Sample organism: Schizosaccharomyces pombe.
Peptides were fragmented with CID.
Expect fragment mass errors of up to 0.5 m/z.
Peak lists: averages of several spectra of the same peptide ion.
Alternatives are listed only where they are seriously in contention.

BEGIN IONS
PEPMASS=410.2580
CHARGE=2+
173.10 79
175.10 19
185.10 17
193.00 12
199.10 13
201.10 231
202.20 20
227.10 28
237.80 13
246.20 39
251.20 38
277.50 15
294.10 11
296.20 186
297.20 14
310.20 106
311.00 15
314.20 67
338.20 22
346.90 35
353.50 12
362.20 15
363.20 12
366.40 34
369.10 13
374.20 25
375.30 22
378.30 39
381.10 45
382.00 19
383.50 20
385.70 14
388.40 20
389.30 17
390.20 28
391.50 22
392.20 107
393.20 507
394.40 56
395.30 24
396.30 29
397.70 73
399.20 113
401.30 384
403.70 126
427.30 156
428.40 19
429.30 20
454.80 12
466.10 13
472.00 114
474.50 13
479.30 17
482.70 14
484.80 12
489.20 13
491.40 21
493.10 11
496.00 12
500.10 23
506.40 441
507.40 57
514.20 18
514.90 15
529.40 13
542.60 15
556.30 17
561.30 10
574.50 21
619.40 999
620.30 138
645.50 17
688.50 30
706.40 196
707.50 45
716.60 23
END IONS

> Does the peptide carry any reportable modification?
None to report.

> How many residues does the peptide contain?
7 residues in total.

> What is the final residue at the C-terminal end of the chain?
R, that is, arginine.

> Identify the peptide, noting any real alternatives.
ISLIFAR
Probability correct: 99%

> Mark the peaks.
246.20 y2
393.20 y3
506.40 y4
619.40 y5
310.20 y5^2+
706.40 y6
201.10 b2
314.20 b3
427.30 b4
574.50 b5
688.50 y6-H2O
296.20 b3-H2O
173.10 a2
401.30 precursor-H2O^2+
394.40 y3 isotope
428.40 b4 isotope
507.40 y4 isotope
620.30 y5 isotope
707.50 y6 isotope